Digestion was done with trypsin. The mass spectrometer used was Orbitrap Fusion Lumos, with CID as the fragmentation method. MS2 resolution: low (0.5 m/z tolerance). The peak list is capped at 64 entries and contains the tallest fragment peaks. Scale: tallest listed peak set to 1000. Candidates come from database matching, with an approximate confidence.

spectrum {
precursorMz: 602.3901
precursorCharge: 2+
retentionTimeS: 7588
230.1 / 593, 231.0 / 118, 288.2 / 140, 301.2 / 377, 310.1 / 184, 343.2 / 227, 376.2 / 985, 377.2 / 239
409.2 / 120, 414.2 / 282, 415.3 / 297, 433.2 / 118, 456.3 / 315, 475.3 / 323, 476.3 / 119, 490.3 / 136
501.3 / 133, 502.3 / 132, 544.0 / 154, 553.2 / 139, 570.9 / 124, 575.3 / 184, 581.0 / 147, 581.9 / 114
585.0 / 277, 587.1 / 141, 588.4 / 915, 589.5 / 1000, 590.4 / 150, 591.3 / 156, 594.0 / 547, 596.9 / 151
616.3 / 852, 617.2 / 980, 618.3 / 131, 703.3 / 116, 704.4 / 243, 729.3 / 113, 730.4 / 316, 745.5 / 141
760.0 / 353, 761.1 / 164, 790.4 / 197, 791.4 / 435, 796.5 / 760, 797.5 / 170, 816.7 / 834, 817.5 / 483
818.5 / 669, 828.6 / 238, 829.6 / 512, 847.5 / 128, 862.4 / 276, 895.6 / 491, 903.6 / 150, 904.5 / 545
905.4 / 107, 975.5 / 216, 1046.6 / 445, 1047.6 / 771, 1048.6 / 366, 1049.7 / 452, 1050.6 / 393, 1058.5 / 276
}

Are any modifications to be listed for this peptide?
Yes, specifically a TMT 6/10/11-plex tag on the N-terminus and a TMT 6/10/11-plex tag on K7.

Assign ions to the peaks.
b1 (301.2), y1 (376.2), y1 iso1 (377.2), b2 (414.2), y2 (475.3), y2 iso1 (476.3), b3 (501.3), y3 (588.4), b4 (616.3), y4 (703.3), b5 (729.3), y5 (790.4), b6 (828.6), y6 (903.6)

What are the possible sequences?
[TMT6plex]-ALSDLVK[TMT6plex]
Match confidence: firm

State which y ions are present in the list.
y1, y2, y3, y4, y5 and y6.